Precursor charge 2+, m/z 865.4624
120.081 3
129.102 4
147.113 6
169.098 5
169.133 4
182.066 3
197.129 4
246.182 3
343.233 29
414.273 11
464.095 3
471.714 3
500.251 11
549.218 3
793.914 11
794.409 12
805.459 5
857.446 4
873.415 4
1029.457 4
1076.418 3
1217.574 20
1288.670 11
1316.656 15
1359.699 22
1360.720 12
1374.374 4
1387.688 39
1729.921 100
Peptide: RDLDEMLSSLGVAPVK [fairly high]
PTMs: none
Mass error: +1.3 ppm
Intensity explained: 78%
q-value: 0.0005
Neutral mass: 1728.910 Da
Fragment assignments:
120.081 3 none
129.102 4 y1-H2O
147.113 6 y1
169.098 5 int. AP
169.133 4 int. PV-CO
182.066 3 none
197.129 4 int. PV
246.182 3 y2
343.233 29 y3
414.273 11 y4
464.095 3 none
471.714 3 none
500.251 11 b4
549.218 3 none
793.914 11 none
794.409 12 none
805.459 5 none
857.446 4 none
873.415 4 b7
1029.457 4 b9-H2O
1076.418 3 none
1217.574 20 b11
1288.670 11 none
1316.656 15 b12
1359.699 22 a13
1360.720 12 none
1374.374 4 none
1387.688 39 b13
1729.921 100 prec

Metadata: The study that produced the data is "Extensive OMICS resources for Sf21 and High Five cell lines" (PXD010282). Organisms in this study: Spodoptera frugiperda and Trichoplusia ni. Recorded for this sample: strain: High Five; material: cells; extract: tryptic peptides, high pH reversed-phase prefractionated; method: MaxQuant Andromeda peak list, HCD FTMS. Digestion: trypsin. Fragment m/z values are singly charged equivalents where a charge could be assigned, and as recorded otherwise.